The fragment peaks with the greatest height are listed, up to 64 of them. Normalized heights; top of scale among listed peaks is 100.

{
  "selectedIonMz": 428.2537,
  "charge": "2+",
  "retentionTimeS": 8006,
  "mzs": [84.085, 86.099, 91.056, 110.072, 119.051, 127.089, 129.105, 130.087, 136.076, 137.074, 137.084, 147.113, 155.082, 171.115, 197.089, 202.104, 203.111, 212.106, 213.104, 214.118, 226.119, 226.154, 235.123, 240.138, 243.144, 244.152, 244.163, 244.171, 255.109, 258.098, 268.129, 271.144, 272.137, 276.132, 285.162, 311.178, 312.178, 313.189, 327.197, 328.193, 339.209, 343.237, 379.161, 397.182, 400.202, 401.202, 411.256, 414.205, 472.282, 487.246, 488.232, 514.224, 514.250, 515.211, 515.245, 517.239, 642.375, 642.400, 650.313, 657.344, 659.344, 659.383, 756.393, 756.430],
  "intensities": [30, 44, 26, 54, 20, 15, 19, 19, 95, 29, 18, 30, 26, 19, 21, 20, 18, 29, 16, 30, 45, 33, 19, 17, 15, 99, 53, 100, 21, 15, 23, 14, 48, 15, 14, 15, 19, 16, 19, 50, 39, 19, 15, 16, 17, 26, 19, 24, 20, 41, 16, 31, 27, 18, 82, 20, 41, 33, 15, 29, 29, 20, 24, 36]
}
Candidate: VNGLEVPK, confident
Modified residues: none
Elemental formula: C38H66N10O12
Calculated monoisotopic mass: 854.4862 Da
Precursor mass error: +7.8 ppm
Intensity explained: 22%
Cleavages seen: 7 of 7
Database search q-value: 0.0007
Interpreted peaks: 147.113 is y1, 244.163 is y2, 343.237 is y3, 472.282 is y4, 642.375 is y6, 756.430 is y7, 214.118 is b2, 271.144 is b3, 129.105 is y1-H2O, 130.087 is y1-NH3, 226.154 is y2-H2O, 313.189 is y6-NH3++, 197.089 is b2-NH3, 243.144 is a3, 86.099 is imm L/I

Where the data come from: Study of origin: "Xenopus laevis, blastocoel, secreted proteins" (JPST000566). Sample source (organism): Xenopus laevis. Proteome analysis of blastocoel fluid from Xenopus laevis embryos to identify secreted proteins, using sensitive nanoLC-MS/MS with miniaturized spray columns. Protease used: trypsin.